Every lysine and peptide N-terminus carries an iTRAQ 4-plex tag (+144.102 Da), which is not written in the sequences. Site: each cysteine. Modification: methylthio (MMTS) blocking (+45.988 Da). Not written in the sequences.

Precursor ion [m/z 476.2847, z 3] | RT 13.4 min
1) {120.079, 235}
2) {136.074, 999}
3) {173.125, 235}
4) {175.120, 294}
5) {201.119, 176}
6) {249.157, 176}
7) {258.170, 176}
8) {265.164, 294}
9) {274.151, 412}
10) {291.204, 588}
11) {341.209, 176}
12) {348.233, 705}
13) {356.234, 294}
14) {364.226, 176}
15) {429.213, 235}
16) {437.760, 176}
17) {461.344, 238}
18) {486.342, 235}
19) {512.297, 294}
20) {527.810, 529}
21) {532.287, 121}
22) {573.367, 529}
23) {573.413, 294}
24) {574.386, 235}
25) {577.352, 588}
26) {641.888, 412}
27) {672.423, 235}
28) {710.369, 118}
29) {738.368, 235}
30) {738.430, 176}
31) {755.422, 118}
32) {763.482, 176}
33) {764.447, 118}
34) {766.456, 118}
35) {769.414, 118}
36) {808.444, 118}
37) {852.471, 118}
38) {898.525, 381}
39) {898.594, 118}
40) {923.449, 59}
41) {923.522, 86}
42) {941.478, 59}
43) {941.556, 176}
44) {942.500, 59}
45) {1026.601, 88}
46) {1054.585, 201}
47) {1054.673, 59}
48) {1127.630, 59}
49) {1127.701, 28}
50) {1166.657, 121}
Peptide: EVRPEVSLVVR - almost certain, 98%
Monoisotopic mass: 1425.8425 Da; Backbone bonds with an ion: 7 of 10; Taxon: Corchorus olitorius; Precursor neutral mass: 1425.832 Da
Matched peaks: y1 = 175.120, b3 2+ = 265.164, b1 = 274.151, y3-NH3 = 356.234, y4 = 486.342, b3-NH3 = 512.297, b8 2+ = 527.810, y5 = 573.367, y10 2+ = 577.352, b5 = 755.422, y8 = 898.525, b7-H2O = 923.522, a8 = 1026.601, b8 = 1054.585

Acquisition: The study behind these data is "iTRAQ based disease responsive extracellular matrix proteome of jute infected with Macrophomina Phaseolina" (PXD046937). The sample comes from Corchorus olitorius. Experimental condition: run type: fraction series; material: seedling extracellular matrix; extract: CaCl2-extracted cell wall proteins; itraq mix: uninfected control (114), Macrophomina phaseolina infected 24 h (115), 48 h (116), 96 h (117); fraction: SCX fraction 1. Peptides were generated by digestion with trypsin. The mass spectrometer used for acquisition was TripleTOF 6600.